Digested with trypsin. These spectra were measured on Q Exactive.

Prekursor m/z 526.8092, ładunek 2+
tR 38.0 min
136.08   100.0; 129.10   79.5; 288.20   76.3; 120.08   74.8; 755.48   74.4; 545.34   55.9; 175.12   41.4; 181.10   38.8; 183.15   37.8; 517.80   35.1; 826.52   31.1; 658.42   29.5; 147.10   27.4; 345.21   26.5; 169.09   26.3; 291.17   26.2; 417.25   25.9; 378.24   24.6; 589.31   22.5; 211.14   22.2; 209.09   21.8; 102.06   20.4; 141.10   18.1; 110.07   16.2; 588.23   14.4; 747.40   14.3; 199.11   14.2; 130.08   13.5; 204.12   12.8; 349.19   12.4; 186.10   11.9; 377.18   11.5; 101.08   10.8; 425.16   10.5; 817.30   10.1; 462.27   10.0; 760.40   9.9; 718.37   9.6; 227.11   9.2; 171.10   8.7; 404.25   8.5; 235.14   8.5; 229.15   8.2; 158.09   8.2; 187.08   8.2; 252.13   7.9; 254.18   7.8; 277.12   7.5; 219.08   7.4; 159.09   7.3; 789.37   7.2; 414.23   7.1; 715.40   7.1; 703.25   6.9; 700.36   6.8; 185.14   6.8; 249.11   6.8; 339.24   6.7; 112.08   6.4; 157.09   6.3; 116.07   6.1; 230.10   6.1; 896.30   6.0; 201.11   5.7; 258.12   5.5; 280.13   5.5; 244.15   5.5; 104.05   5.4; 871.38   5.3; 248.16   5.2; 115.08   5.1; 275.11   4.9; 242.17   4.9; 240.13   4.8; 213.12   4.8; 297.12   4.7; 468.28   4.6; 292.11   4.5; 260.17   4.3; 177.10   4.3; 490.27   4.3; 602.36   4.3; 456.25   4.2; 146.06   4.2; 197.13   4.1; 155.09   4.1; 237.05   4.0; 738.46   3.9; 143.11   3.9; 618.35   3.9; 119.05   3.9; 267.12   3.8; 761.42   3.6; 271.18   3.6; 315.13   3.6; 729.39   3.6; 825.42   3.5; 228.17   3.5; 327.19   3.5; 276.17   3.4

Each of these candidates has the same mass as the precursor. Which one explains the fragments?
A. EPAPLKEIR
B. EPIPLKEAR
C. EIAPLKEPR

A, EPAPLKEIR.

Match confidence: near certain
Fragment matches: 102.06 -> a1+, 158.09 -> y1-NH3+, 175.12 -> y1+, 199.11 -> a2+, 209.09 -> b2-H2O+, 227.11 -> b2+, 271.18 -> y2-NH3+, 280.13 -> b3-H2O+, 339.24 -> int PLK, 377.18 -> b4-H2O+, 378.24 -> y6++, 417.25 -> y3+, 468.28 -> int PLKE, 490.27 -> b5-H2O+, 517.80 -> precursor-H2O++, 545.34 -> y4+, 658.42 -> y5+, 738.46 -> y6-NH3+, 747.40 -> b7-H2O+, 755.48 -> y6+, 826.52 -> y7+